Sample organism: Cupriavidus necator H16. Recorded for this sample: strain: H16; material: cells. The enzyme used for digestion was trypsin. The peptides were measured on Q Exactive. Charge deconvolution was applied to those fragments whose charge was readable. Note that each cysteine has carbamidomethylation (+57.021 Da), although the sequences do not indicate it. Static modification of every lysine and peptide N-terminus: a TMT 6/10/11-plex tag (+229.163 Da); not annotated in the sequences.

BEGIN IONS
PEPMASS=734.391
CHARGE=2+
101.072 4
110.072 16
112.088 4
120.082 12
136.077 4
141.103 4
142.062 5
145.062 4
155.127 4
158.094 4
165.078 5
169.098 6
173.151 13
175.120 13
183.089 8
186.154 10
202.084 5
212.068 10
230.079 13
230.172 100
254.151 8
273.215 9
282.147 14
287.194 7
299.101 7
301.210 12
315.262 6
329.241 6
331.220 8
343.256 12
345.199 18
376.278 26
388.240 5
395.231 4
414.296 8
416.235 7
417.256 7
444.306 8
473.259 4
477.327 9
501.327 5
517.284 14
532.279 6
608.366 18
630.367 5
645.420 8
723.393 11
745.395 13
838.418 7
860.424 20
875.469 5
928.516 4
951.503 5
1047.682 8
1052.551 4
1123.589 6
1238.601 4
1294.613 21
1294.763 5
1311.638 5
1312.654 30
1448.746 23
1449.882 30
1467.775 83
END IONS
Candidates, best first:
1) DATIDDMTK: secure, 99%
Elemental formula: C56[13C]8H108N12[15N]2O22S
Backbone bonds with an ion: 8 of 8
Protein match: Beta-ketothiolase BktB (bktB, Q0KBP1)
Position in protein: 223-231
Taxon: Cupriavidus necator
Termini: one end was not made by the enzyme
Peak annotations: 376.28 y1; 477.33 y2; 608.37 y3; 723.39 y4; 838.42 y5; 951.50 y6; 1052.55 y7; 1123.59 y8; 345.20 b1; 416.24 b2; 517.28 b3; 630.37 b4; 745.40 b5; 860.42 b6; 388.24 a2; 1467.78 p; 230.17 whole tag